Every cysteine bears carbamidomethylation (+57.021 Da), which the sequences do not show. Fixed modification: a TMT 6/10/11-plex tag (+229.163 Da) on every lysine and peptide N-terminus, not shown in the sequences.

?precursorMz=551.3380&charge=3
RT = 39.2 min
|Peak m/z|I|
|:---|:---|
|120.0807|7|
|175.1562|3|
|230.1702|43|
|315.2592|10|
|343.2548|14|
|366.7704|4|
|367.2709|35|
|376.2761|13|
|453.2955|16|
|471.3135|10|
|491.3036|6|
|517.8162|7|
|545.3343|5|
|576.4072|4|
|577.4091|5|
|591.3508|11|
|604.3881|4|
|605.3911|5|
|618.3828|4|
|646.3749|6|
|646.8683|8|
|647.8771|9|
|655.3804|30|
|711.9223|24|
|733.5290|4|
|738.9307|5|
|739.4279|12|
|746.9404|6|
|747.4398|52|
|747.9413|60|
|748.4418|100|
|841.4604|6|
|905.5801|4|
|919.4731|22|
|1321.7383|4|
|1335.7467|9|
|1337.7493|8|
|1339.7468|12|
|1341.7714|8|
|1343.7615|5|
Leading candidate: IQFEGDKK
Match confidence: high
Calculated mass: 1650.9913 Da
Mass error: +0.5 ppm
Share of listed intensity explained: 41%
Cleavages seen: 6 of 7
Source protein: 6-phosphogluconate dehydrogenase, decarboxylating (PGD, A0ABI8A0Y7)
Observed mass: 1650.992 Da
Residues whose order the peaks leave open: G5-D6
Labelled peaks: Imm-F at 120.0807 | whole tag at 230.1702 | a1 at 315.2592 | b1 at 343.2548 | y2²⁺ at 367.2709 | y1 at 376.2761 | y4²⁺ at 453.2955 | b2 at 471.3135 | y5²⁺ at 517.8162 | p-H2O³⁺ at 545.3343 | y6²⁺ at 591.3508 | b3 at 618.3828 | y7-H2O²⁺ at 646.3749 | y7-NH3²⁺ at 646.8683 | y7²⁺ at 655.3804 | y2 at 733.5290 | y4 at 905.5801 | b6 at 919.4731

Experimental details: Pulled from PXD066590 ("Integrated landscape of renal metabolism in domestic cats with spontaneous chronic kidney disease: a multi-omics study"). The sample was obtained from Felis catus. Experimental condition: material: kidney medulla. The protease used was trypsin. Recorded on Orbitrap Fusion Lumos.